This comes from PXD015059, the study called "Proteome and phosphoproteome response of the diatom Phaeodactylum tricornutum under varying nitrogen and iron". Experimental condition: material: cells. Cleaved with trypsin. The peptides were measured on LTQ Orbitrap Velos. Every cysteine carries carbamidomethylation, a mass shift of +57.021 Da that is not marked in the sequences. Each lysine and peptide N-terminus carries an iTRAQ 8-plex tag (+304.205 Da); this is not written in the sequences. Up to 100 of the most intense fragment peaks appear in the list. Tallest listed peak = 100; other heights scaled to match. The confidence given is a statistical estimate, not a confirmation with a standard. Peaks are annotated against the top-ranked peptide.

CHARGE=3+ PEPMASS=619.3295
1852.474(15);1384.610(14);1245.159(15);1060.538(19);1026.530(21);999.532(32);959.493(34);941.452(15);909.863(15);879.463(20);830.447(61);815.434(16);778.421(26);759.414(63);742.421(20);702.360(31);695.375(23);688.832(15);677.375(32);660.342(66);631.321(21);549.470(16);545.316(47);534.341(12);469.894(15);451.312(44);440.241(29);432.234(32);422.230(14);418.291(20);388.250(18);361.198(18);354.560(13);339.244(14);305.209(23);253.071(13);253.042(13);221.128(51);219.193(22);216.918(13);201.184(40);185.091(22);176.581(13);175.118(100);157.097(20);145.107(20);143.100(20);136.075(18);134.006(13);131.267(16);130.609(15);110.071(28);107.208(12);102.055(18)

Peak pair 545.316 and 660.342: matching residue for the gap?
The distance between the peaks is 115.026, which fits the residue mass of aspartate (D), 115.027.

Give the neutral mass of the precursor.
1854.967 Da = 3 × (m/z − 1.00728).

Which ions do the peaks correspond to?
y1 175.118, y2 361.198, y3 432.234, y4 545.316, y5 660.342, y6 759.414, y7 830.447, y8 959.493, y9 1060.538, b4 695.375, b7 1026.530, b4-H2O 677.375, b5-H2O 778.421, b6-H2O 879.463, Imm-E 102.055, cleaved tag 305.209

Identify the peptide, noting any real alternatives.
TTSTTTEAVDLAWR (secure, 99%)

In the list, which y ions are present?
y1, y2, y3, y4, y5, y6, y7, y8 and y9.

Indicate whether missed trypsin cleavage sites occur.
No missed sites.